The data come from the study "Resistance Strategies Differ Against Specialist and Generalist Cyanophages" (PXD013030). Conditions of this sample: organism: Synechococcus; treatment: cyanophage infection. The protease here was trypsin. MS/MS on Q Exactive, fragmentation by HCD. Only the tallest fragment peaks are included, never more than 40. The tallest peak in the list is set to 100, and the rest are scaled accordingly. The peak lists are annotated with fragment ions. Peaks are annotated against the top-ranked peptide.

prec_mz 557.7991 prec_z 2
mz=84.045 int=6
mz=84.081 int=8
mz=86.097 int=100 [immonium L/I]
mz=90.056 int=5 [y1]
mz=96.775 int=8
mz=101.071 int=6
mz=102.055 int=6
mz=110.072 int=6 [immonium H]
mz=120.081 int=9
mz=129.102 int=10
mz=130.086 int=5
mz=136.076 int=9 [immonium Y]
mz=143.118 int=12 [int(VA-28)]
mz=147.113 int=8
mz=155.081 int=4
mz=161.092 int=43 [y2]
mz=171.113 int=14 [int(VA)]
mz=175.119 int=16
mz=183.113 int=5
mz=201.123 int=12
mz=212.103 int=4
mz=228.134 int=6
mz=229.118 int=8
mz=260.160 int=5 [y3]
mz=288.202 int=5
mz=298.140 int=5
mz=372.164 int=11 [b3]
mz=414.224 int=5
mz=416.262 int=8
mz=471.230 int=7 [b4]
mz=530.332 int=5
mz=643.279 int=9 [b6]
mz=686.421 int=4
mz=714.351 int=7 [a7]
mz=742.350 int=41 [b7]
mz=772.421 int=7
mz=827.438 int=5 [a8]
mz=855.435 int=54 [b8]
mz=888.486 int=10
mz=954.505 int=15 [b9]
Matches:
1. YAHVGDVIVAA (prob. 99%)
Mods: none
Chemical formula: C51H79N13O15
Precursor error: +1.6 ppm
Intensity explained: 67%
Cleavages seen: 7 of 10
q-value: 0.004
Measured neutral mass: 1113.584 Da
Stretches of unproven order: Y1-H3, G5-D6